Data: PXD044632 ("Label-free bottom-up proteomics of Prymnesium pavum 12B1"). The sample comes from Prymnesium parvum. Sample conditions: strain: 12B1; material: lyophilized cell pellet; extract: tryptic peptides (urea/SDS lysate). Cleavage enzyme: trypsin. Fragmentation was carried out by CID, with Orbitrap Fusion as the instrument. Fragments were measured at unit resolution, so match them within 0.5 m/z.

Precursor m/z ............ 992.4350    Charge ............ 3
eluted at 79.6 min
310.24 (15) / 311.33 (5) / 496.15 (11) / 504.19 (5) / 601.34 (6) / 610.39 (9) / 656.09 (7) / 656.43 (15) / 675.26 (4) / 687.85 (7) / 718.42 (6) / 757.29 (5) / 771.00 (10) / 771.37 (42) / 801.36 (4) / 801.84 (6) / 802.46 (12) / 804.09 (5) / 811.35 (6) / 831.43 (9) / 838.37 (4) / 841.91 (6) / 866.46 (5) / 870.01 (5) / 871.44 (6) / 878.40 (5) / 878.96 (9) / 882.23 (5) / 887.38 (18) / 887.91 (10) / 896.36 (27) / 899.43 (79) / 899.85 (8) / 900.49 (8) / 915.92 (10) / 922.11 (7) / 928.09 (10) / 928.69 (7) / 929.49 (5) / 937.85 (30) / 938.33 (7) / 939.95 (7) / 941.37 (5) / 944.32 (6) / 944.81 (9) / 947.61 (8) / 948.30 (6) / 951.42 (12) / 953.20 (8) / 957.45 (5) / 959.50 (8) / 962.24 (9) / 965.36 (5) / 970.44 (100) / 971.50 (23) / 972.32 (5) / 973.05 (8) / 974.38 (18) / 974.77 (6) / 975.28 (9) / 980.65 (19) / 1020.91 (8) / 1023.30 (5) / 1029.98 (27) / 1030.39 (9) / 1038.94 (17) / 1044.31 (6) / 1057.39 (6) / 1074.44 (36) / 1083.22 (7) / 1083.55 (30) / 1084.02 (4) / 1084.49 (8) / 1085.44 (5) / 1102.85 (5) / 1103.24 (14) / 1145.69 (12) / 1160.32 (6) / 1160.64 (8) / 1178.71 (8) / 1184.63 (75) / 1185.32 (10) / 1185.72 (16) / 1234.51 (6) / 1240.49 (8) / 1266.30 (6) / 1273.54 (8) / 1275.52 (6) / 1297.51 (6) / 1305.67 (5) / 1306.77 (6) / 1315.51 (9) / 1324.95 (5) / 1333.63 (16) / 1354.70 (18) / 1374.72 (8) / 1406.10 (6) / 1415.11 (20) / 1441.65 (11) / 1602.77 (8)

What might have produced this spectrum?
GNGHC[Carbamidomethyl]FGTSGVAQTC[Carbamidomethyl]SGLTLAQDC[Carbamidomethyl]SVYK (0.99)

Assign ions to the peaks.
y2+ (310.24), y5+ (656.43), b14++ (687.85), y6+ (771.37), y14++ (801.36), b16-H2O++ (802.46), b16++ (811.35), b8+ (831.43), b18-H2O++ (887.38), b18++ (896.36), y7+ (899.43), y16++ (915.92), y17++ (951.42), b10-H2O+ (957.45), y8+ (970.44), y8+ iso1 (971.50), y19++ or b21-H2O++ (1029.98), b21++ (1038.94), b11+ (1074.44), y9+ (1083.55), b22++ (1103.24), b23++ (1160.64), y10+ (1184.63), b24++ (1240.49), b13+ (1273.54), y24++ (1305.67), b26++ (1333.63), y12+ (1354.70), b27++ (1415.11), y13+ (1441.65)

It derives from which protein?
DOMON domain-containing protein (AB1Y20_015661, A0AB34K0V8), residues 255 to 282.

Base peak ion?
The peak at m/z 970.44 comes from y8+, that is, the last 8 residues (AQDCSVYK), charge 1+.